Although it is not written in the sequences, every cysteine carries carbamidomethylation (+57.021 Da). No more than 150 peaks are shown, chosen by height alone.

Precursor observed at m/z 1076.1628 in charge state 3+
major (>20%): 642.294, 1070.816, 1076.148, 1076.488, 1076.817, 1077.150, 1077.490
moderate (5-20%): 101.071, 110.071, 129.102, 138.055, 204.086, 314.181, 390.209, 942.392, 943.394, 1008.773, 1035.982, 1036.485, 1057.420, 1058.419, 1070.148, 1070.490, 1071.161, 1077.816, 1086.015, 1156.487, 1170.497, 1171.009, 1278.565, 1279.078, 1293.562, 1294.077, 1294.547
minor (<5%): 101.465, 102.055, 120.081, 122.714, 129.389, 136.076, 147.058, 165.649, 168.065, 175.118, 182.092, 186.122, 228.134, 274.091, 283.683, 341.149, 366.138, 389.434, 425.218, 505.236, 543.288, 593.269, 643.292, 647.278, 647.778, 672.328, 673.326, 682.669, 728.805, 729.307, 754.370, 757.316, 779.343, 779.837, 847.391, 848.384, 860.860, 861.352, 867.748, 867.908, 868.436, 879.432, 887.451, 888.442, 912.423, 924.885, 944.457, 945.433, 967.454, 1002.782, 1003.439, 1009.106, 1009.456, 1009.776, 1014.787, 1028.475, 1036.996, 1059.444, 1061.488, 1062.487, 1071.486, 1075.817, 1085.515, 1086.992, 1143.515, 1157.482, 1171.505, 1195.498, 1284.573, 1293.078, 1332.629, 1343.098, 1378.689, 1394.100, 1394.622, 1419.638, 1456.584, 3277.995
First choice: GKQQTESKGSFSIQYTYHVDANDHDQSR (99%)
Explained intensity: 33% | Bonds covered: 19 of 27 | Neutral mass: 3225.467 Da | Residues the ladder does not order: G1-K2, Q4-T5, S7-K8, S10-I13, A21-N22, Q26-S27
Labelled peaks:
Q immonium 101.071
E immonium 102.055
H immonium 110.071
F immonium 120.081
Y immonium 136.076
y1 175.118
b2 186.122
b3 314.181
y3 390.209
b4-NH3 425.218
y4 505.236
b5 543.288
y5 642.294
y5 M+1 643.292
y11 2+ 647.278
y11 2+ M+1 647.778
b6 672.328
y12 2+ 728.805
y12 2+ M+1 729.307
y6 757.316
y13 2+ 779.343
y14 2+ 860.860
b8 887.451
y15 2+ 924.885
y8 942.392
y8 M+1 943.394
b9 944.457
b17 2+ 967.454
b18 2+ 1035.982
b18 2+ M+1 1036.485
y9 1057.420
y9 M+1 1058.419
parent-H2O 3+ 1070.148
parent-H2O 3+ M+1 1070.490
parent-H2O 3+ M+2 1070.816
b19 2+ 1085.515
b19 2+ M+1 1086.015
y10 1156.487
y10 M+1 1157.482
y20 2+ 1170.497
b23-NH3 2+ 1284.573
b23 2+ 1293.078
y11 1293.562
b13 1378.689
y12 1456.584

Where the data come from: The sample under study is from Homo sapiens. Sample details: material: ejaculated spermatozoa. Proteolysis was carried out with trypsin. These are HCD spectra.